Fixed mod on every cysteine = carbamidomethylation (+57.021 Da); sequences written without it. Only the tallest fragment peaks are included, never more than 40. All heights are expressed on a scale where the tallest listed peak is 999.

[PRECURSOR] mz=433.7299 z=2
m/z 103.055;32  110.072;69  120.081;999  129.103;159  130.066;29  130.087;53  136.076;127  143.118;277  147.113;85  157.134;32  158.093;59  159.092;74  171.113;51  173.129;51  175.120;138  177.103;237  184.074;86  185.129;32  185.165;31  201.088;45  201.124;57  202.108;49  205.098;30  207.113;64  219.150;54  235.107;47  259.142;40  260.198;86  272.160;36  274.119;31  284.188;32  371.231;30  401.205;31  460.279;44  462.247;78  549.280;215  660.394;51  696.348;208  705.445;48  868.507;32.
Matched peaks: Imm-F at 120.08, a2 at 143.12, y1-NH3 at 158.09, Imm-W at 159.09, b2 at 171.11, y1 at 175.12, internal FS-CO at 207.11, internal FS at 235.11, y2-NH3 at 259.14, internal SW at 274.12, y3 at 462.25, y4 at 549.28, y5 at 696.35
Peptide: GLFSWTR, probable
Modified residues: none
Elemental formula: C41H59N11O10
Precursor error: +0.7 ppm
Matched intensity: 58%
Backbone bonds with an ion: 4 of 6
From protein: Morphogenesis protein (NCU07481, Q7SG59)
Organism: Neurospora crassa
Measured neutral mass: 865.445 Da
Stretches of unproven order: G1-L2, W5-T6

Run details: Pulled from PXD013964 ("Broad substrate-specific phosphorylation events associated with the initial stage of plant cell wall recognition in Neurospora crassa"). Sample organism: Neurospora crassa. Conditions of this sample: strain: FGSC 2489; genotype: wild type; medium: Vogel's salts, pre-grown on 2% sucrose; treatment: D-xylose; dose: 2 mM; time: 2 minute. Digested with trypsin. Instrument: Q Exactive.